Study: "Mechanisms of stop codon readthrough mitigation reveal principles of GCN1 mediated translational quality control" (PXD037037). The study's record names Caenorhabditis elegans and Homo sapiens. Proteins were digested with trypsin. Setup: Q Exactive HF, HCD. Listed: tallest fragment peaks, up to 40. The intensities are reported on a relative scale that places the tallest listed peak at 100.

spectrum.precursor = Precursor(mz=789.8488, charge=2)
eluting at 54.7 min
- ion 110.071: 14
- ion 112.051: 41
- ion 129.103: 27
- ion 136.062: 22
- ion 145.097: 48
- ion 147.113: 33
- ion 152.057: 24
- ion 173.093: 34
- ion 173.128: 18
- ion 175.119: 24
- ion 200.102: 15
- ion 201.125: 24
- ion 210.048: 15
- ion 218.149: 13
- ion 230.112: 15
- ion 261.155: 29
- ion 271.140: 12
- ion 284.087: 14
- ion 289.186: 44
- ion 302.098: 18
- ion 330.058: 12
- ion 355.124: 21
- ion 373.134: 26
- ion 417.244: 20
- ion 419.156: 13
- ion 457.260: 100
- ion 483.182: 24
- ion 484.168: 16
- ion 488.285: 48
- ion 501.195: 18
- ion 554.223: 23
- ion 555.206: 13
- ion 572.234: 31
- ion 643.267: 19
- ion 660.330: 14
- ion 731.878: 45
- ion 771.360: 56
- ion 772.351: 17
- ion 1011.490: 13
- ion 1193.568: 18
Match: LSTDSTDTM(+15.99)FETSK, probability 60%
Neutral mass: 1577.683 Da
Fragment matches: y1-H2O at 129.103, y1 at 147.113, a2 at 173.128, b2 at 201.125